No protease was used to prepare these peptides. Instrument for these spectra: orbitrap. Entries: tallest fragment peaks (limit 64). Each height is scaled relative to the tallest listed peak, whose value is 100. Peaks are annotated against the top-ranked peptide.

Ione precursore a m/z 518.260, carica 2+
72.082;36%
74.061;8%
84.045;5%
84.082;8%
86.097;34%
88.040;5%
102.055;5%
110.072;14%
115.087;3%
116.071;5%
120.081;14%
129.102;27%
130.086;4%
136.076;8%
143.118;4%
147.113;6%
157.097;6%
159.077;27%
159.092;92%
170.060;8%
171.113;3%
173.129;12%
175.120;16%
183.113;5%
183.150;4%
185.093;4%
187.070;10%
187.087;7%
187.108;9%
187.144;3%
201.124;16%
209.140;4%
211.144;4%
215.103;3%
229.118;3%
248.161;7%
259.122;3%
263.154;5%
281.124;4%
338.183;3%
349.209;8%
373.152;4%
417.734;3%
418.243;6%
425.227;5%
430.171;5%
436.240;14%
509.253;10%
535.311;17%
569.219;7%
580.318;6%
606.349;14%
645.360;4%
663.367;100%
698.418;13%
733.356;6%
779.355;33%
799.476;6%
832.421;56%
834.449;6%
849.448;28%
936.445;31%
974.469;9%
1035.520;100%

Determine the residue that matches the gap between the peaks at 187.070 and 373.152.
Taking the difference yields 186.082, in agreement with tryptophan (W), residue mass 186.079.

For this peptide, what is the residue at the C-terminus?
Lysine [K].

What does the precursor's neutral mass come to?
From (m/z − 1.00728) × 2 we get 1034.505 Da.

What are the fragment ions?
147.113  y1
248.161  y2
349.209  y3
436.240  y4
535.311  y5
606.349  y6
663.367  y7
849.448  y8
425.227  y8 2+
187.070  b2
373.152  b3
430.171  b4
129.102  y1-H2O
130.086  y1-NH3
645.360  y7-H2O
832.421  y8-NH3
88.040  a1
159.077  a2
509.253  parent-H2O 2+
143.118  int. AV-CO
171.113  int. AV
187.108  int. VS
72.082  imm(V)
74.061  imm(T)
84.082  imm(K-NH3)
159.092  imm(W)

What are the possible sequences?
DAWGAVSTTK (prob. 99%)

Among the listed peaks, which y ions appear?
y1, y2, y3, y4, y5, y6, y7 and y8.